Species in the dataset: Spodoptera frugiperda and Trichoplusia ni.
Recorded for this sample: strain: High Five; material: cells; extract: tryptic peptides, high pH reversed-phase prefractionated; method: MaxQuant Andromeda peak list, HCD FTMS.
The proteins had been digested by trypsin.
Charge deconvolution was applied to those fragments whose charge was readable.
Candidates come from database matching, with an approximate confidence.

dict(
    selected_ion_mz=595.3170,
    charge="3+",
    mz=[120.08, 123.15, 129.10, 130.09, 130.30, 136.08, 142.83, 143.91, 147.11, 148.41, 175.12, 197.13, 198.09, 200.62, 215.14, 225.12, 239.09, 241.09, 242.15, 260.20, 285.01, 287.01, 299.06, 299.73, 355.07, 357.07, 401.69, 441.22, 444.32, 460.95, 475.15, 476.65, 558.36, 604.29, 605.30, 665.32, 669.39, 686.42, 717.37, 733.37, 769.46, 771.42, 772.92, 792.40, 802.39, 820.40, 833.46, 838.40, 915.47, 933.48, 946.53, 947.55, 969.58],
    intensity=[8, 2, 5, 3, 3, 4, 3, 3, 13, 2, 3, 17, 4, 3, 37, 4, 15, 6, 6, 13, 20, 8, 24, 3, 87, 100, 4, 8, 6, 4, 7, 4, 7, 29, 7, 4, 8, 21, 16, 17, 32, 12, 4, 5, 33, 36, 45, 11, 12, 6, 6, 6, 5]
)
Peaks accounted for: 147.11: y1 | 260.20: y2 | 444.32: y4 | 558.36: y5 | 686.42: y6 | 833.46: y7 | 946.53: y8 | 771.42: y14^2 | 838.40: b8 | 129.10: y1-H2O | 130.09: y1-NH3 | 669.39: y6-NH3 | 769.46: y7-CH4SO | 225.12: b2-H2O | 605.30: b6-H2O | 733.37: b7-H2O | 820.40: b8-H2O | 933.48: b9-H2O | 215.14: a2
Peptide matches:
* ELAAHTQSIM(ox)QNALIK | 99%
Modified residues: oxidation on M10
Molecular formula: C76H130N22O25S
Calculated monoisotopic mass: 1782.9298 Da
Mass error: -0.4 ppm
Intensity explained: 38%
Measured neutral mass: 1782.929 Da